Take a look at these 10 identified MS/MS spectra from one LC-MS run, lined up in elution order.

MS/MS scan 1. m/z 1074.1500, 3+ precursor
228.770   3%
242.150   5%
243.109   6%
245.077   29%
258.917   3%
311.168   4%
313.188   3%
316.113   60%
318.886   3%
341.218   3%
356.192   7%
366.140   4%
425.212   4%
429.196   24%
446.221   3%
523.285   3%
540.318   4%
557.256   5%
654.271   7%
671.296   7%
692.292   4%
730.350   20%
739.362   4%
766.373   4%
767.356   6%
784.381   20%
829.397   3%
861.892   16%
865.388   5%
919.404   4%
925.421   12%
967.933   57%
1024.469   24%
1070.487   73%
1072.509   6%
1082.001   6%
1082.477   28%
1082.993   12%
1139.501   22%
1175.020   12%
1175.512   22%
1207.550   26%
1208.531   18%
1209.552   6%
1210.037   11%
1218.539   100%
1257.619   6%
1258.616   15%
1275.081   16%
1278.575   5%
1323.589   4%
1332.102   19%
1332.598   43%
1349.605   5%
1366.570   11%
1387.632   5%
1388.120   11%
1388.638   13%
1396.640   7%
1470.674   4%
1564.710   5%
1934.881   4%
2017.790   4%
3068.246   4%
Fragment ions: int LQ 242.150, int QN 243.109, b2 245.077, int ALQ 313.188, b3 316.113, int LQN 356.192, y3 425.212, b4 429.196, b5 557.256, b6-NH3 654.271, b6 671.296, y6 730.350, b7-H2O 766.373, b7-NH3 767.356, b7 784.381, y16 2+ 861.892, y17 2+ 919.404, b9-NH3 925.421, y18 2+ 967.933, y19 2+ 1024.469, y9 1070.487, y20 2+ 1082.001, y21 2+ 1139.501, y22 2+ 1175.020, y22 2+ M+1 1175.512, y10 1207.550, y23-NH3 2+ 1210.037, y23 2+ 1218.539, y24 2+ 1275.081, y11 1278.575, y25-NH3 2+ 1323.589, y25 2+ 1332.102, y12-NH3 1332.598, y12 1349.605, y26-NH3 2+ 1387.632, y14 1564.710, y18 1934.881
Putative peptide: DEALQNISADDLPDSASQAAHPQDSAFSYR via the M+1 peak (prob. 90%)
Molecular formula: C135H203N39O53
Protein: GTPase-activating protein and VPS9 domain-containing protein 1 (GAPVD1, Q14C86)
Order not fixed by the main ion series: D1-E2, S15-A16, S17-Q18, P22-D24, S25-F27, S28-R30

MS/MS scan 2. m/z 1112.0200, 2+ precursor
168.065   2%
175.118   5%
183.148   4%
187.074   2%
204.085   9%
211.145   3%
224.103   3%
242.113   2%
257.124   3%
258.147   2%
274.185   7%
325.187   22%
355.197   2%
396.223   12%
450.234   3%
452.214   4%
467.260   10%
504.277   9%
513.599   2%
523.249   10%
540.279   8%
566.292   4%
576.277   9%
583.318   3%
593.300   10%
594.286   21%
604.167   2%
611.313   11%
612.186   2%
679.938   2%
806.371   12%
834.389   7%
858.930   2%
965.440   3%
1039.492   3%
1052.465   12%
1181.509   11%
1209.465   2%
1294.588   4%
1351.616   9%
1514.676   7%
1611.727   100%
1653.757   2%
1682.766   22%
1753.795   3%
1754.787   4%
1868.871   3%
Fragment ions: y1 175.118, int PL-CO 183.148, int PL 211.145, b3-H2O 224.103, b3 242.113, int NAA 257.124, y2 274.185, int PLN 325.187, b4 355.197, int PLNA 396.223, b5-NH3 452.214, int PLNAA 467.260, y4 504.277, b6-NH3 523.249, b6 540.279, a7 583.318, b7-H2O 593.300, b7-NH3 594.286, b7 611.313, y14 2+ 806.371, y7 834.389, y8 965.440, y19 2+ 1039.492, y9 1052.465, y10 1181.509, y11 1294.588, y12 1351.616, y13 1514.676, y14 1611.727, y15 1682.766, y16 1753.795, y16 M+1 1754.787
Putative peptide: GSPLNAAPYGIESMSQDTEVR via the M+1 peak (prob. 90%)
Molecular formula: C93H148N26O35S
Protein: Tyrosine-protein phosphatase non-receptor type 1 (PTPN1, P18031)
Order not fixed by the main ion series: G1-S2, S15-D17, T18-E19

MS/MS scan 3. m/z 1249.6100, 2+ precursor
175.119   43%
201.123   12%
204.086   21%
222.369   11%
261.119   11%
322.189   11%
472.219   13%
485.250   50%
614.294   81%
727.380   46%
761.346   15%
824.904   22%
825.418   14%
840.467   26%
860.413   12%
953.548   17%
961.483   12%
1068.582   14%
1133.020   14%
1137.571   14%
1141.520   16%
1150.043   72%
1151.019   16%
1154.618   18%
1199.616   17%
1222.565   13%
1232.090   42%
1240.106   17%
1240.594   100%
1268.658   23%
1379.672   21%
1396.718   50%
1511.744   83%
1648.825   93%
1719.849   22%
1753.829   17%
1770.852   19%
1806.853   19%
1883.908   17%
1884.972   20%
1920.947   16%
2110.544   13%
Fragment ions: y1 175.119, int VT 201.123, y2 322.189, y3 485.250, y4 614.294, y5 727.380, b7-NH3 761.346, y13 2+ 824.904, y6 840.467, y14 2+ 860.413, y7 953.548, y19-NH3 2+ 1141.520, y19 2+ 1150.043, y9 1154.618, precursor-H2O 2+ 1240.106, precursor-NH3 2+ 1240.594, y10 1268.658, y11-NH3 1379.672, y11 1396.718, y12 1511.744, y13 1648.825, y14 1719.849, b16-NH3 1753.829, b16 1770.852, y15 1806.853, b17 1883.908, y16 1920.947
Putative peptide: VVTNYNSAHDQNSNLLIEYFR via the M+1 peak (prob. 90%)
Molecular formula: C110H165N31O36
Protein: Protein-glutamine gamma-glutamyltransferase 2 (TGM2, P21980)
Order not fixed by the main ion series: T3-Y5, S13-N14

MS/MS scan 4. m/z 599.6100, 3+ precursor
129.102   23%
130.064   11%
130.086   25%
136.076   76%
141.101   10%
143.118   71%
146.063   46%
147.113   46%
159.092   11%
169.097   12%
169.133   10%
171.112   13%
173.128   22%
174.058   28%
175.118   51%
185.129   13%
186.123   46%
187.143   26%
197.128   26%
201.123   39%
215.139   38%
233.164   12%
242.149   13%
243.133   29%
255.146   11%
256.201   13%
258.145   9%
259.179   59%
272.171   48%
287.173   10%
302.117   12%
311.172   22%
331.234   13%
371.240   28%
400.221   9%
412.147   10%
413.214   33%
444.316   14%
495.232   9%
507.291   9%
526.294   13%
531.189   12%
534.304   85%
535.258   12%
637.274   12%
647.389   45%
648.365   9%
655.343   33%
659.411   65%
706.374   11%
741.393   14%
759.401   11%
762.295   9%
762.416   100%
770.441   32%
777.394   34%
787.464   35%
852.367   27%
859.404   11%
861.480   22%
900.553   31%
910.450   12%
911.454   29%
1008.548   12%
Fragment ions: imm. Y 136.076, y1 175.118, y3 2+ 186.123, y2-NH3 255.146, y2 272.171, y3 371.240, y4 534.304, y5 647.389, y6 762.416, y7 861.480, y8 1008.548
Putative peptide: [Carbamyl]-MQNDAGEFVDLYVPR (prob. 90%)
Molecular formula: C78H117N21O26S
Protein: Small ribosomal subunit protein eS21 (RPS21, P63220)
Order not fixed by the main ion series: M1-E7

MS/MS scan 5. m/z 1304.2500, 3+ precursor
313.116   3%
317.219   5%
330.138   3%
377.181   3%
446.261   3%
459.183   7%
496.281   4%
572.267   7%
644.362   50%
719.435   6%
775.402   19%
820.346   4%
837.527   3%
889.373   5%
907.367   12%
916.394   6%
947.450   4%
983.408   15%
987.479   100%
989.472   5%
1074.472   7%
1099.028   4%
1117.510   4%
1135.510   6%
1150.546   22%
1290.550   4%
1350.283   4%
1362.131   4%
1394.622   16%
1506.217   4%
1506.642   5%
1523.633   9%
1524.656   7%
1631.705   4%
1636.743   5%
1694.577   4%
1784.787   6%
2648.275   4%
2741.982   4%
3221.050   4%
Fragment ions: b3-NH3 313.116, y3 317.219, b3 330.138, int TQF 377.181, y4 446.261, b4 459.183, b5 572.267, y6 644.362, y7 775.402, b8 916.394, y9 987.479, b10 1074.472, y10 1150.546, b12-H2O 1290.550, y12 1394.622, b14-NH3 1506.642, y14 1636.743
Putative peptide: SNQELSEQGTSFSQTC[Carbamidomethyl]LTQFLEDEYPDMPTEGIK via the M+1 peak (prob. 85%); or none of these (prob. 15%)
Molecular formula: C166H253N41O64S2
Protein: Large ribosomal subunit protein mL44 (MRPL44, Q9H9J2)
Order not fixed by the main ion series: S1-Q3, S6-Q8, G9-T10, S11-F20, L21-E22, D23-E24, P26-D27, P29-T30, G32-K34

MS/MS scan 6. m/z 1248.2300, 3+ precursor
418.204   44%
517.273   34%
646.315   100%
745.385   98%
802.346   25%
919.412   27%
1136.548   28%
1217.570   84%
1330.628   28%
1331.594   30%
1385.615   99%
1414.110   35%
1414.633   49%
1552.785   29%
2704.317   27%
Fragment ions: y3 418.204, y4 517.273, y5 646.315, y6 745.385, b7 802.346, y10 1217.570, y24 2+ 1385.615, y25 2+ 1414.110
Putative peptide: EESLEDVLGPPPDNDDVVNDFDIEDEVVEVENR via the M+1 peak (prob. 85%); or none of these (prob. 15%)
Molecular formula: C158H241N39O66
Protein: Ubiquitin-like domain-containing CTD phosphatase 1 (UBLCP1, Q8WVY7)
Order not fixed by the main ion series: E1-V7, P10-I23, E24-V27, E31-R33

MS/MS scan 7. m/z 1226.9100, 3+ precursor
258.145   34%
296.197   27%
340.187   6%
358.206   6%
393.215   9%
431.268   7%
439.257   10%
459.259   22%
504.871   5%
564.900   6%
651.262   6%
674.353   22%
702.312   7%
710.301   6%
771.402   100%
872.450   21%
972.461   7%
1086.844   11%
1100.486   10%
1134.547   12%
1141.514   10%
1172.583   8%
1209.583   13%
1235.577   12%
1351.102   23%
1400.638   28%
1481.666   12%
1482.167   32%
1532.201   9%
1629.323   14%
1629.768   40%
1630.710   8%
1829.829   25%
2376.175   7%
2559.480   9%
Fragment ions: b3 258.145, int PVV 296.197, int TPPP 393.215, int VYPV 459.259, y6 674.353, y7 771.402, y8 872.450, y18 2+ 1100.486, y10 1172.583, y23 2+ 1351.102, y24 2+ 1400.638, y25 2+ 1482.167, y28 2+ 1629.768
Putative peptide: GTVYPVVYVDDSAILDC[Carbamidomethyl]Q[Deamidated]FSEFYHTPPPGFEK (prob. 85%); or none of these (prob. 15%)
Molecular formula: C171H240N36O53S
Protein: SPRY domain-containing protein 7 (SPRYD7, Q5W111)
Order not fixed by the main ion series: G1-V3, P5-V7, D10-I14, L15-F22, Y23-H24, P27-K32

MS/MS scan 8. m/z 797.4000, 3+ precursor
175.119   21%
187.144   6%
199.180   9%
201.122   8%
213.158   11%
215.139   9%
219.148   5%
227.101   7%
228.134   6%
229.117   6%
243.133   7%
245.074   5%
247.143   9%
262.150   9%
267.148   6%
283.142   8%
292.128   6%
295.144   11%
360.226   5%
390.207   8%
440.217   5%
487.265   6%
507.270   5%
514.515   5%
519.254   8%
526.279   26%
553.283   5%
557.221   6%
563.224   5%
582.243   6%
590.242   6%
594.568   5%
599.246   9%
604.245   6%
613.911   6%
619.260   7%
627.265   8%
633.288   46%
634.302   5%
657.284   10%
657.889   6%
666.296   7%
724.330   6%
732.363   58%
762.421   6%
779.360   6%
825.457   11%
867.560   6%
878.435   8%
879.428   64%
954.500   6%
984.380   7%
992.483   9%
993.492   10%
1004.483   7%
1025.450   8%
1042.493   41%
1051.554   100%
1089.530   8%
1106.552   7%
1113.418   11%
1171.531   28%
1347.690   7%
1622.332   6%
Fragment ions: y1 175.119, int VL 213.158, int LE-CO 215.139, int FV-CO 219.148, int LN 228.134, int LE 243.133, int FV 247.143, y2 262.150, a2 267.148, b2 295.144, int FVL 360.226, y3 390.207, y7 2+ 440.217, y4 519.254, y5 633.288, y10-NH3 2+ 634.302, y6 732.363, y7 879.428, b9 992.483, b9 M+1 993.492, y8 1042.493, y9 1171.531, b12 1347.690
Putative peptide: FFVLNNEAGLLEYFVNEQSR via the M+1 peak (prob. 90%)
Molecular formula: C110H161N27O33
Protein: Oxysterol-binding protein-related protein 11 (OSBPL11, Q9BXB4)
Order not fixed by the main ion series: V3-G9

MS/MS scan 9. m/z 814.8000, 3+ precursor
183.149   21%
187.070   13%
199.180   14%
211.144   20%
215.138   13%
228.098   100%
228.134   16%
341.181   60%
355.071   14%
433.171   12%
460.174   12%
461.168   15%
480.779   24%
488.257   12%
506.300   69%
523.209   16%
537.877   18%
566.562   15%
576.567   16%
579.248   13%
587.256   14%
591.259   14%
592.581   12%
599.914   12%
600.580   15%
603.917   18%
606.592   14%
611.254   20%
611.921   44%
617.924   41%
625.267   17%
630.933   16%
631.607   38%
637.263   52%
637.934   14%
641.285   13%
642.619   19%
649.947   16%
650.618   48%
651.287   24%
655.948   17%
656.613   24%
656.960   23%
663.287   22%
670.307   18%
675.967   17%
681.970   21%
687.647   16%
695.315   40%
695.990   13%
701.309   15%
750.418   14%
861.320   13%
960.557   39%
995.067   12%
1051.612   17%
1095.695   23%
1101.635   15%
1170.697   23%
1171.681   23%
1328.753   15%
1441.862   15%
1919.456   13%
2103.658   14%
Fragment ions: b2 228.098, b3 341.181, y8 2+ 480.779, y4 506.300, y6 750.418, y8 960.557, y18 2+ 995.067, y19 2+ 1051.612, y10 1170.697, y12 1328.753, y13 1441.862
Putative peptide: [Acetyl]-ANLLEIAPHLSAPLPIMLPVYK (prob. 90%)
Molecular formula: C116H188N26O29S
Protein: Glycerol-3-phosphate dehydrogenase, mitochondrial (GPD2, P43304)
Order not fixed by the main ion series: A1-N2, E5-H9, S11-A12, P13-L14, P15-I16, M17-L18, P19-K22

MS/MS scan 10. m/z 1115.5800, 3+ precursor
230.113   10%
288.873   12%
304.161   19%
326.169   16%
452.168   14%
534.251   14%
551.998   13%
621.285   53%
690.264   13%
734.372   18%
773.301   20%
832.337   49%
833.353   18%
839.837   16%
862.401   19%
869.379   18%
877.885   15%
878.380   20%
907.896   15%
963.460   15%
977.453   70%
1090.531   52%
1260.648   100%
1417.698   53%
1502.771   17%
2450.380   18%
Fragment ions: y2 304.161, int PEV 326.169, y4 534.251, y5 621.285, y6 734.372, y8 977.453, y9 1090.531, y11 1260.648, y13 1502.771
Putative peptide: SYRPAQVTWSQLPEVVELGILDQLSTEER via the M+1 peak (prob. 90%)
Molecular formula: C148H235N39O49
Protein: Rho guanine nucleotide exchange factor 16 (ARHGEF16, Q5VV41)
Order not fixed by the main ion series: S1-V16, E17-L18, G19-I20, D22-Q23, T26-E27, E28-R29

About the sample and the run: Source organism: Homo sapiens. Sample details: material: cultured cells; medium: RPMI 1640 with 10% fetal calf serum. Enzyme used for proteolysis: trypsin. MS2 fragmentation method: HCD.